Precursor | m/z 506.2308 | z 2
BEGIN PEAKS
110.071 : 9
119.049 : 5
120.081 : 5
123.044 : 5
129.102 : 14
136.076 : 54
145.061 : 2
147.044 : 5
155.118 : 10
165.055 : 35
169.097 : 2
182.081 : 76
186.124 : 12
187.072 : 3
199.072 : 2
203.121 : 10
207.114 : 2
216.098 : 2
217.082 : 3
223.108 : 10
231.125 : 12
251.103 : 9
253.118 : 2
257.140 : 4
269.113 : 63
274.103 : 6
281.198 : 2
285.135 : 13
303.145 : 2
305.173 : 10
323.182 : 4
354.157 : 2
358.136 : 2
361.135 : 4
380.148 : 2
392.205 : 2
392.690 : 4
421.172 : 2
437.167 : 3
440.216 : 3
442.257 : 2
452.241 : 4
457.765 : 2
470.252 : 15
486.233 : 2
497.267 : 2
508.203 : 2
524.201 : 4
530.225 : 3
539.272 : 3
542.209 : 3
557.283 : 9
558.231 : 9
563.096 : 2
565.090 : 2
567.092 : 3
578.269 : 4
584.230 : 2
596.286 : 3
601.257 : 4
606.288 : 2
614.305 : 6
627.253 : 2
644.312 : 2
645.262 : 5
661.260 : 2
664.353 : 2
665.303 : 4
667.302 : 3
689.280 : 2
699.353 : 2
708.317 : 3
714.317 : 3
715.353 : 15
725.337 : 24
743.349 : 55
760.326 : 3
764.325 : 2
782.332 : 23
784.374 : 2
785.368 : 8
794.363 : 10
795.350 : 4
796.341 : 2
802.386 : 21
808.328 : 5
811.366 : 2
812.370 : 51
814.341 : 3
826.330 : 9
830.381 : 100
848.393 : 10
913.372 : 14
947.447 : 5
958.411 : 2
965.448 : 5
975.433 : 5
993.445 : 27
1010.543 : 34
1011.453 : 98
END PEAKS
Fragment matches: 182.081 (y1), 269.113 (y2), 542.209 (y5), 689.280 (y6), 826.330 (y7), 186.124 (b2), 323.182 (b3), 470.252 (b4), 557.283 (b5), 614.305 (b6), 743.349 (b7), 830.381 (b8), 251.103 (y2-18), 380.148 (y3-18), 437.167 (y4-18), 524.201 (y5-18), 808.328 (y7-18), 169.097 (b2-17), 305.173 (b3-18), 452.241 (b4-18), 539.272 (b5-18), 725.337 (b7-18), 812.370 (b8-18), 442.257 (a4), 715.353 (a7), 802.386 (a8), 1011.453 (precursor), 145.061 (internal-SG), 187.072 (internal-GE), 199.072 (internal-ES-18), 217.082 (internal-ES), 257.140 (internal-HF-28), 274.103 (internal-SGE), 285.135 (internal-HF), 361.135 (internal-SGES), 421.172 (internal-FSGE), 110.071 (immonium H), 120.081 (immonium F), 136.076 (immonium Y)
Proposed peptide: GKHFSGESY
Probability correct: 99%
Alternative assignments: none found
Modified residues: none; Chemical formula: C45H62N12O15; Monoisotopic mass: 1010.4458 Da; Error: +1.3 ppm; Cleavages seen: 7 of 8; From protein: Protein MMS22-like (MMS22L, Q6ZRQ5); Protein positions: 39-47; Neutral mass: 1010.447 Da; Order taken from the database: G1-K2

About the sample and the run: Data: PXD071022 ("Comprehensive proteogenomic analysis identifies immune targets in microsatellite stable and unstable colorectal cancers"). This sample is of Homo sapiens origin. Sample details: material: primary tumor tissue (colon); clinical group: colorectal adenocarcinoma; extract: HLA class I peptides (W6/32 immunoprecipitation). Enzyme field: none; sample not digested. Measured on Orbitrap Ascend.